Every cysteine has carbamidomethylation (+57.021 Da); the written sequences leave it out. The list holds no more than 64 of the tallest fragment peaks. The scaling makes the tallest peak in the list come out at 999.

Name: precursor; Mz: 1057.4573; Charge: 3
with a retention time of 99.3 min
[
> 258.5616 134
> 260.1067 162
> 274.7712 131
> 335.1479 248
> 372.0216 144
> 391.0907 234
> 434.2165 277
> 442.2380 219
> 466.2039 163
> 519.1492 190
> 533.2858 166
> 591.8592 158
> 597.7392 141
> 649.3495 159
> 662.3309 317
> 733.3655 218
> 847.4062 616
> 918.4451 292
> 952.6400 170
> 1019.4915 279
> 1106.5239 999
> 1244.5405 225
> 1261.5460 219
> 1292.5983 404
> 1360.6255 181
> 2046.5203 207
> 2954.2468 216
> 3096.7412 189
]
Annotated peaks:
- 335.1479: y2 +CR
- 434.2165: y3 +V
- 533.2858: y4 +V
- 662.3309: y5 +E
- 733.3655: y6 +A
- 847.4062: y7 +N
- 918.4451: y8 +A
- 1019.4915: y9 +T
- 1106.5239: y10 +S
- 1292.5983: y11 +W
- 1261.5460: b11
- 1360.6255: b12 +V
- 260.1067: internal VC
- 391.0907: internal CDD
- 519.1492: internal CDDQ
Top hit: VEVYHSDSWGTVCDDQWSTANAEVVCR [fairly high, 90%]
PTMs: only the fixed ones | Calculated mass: 3169.3506 Da | Mass error: -0.2 ppm | Bonds covered: 12 of 26 | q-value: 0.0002 | Protein: Soluble scavenger receptor cysteine-rich domain-containing protein SSC5D (LOC115573554, A0A671VY82) | Residues: 43-69 | Taxon: Sparus aurata | Stretches of unproven order: V1-T11, C13-Q16, C26-R27

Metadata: The sample derives from Sparus aurata. Digest: trypsin. Source instrument: Q Exactive.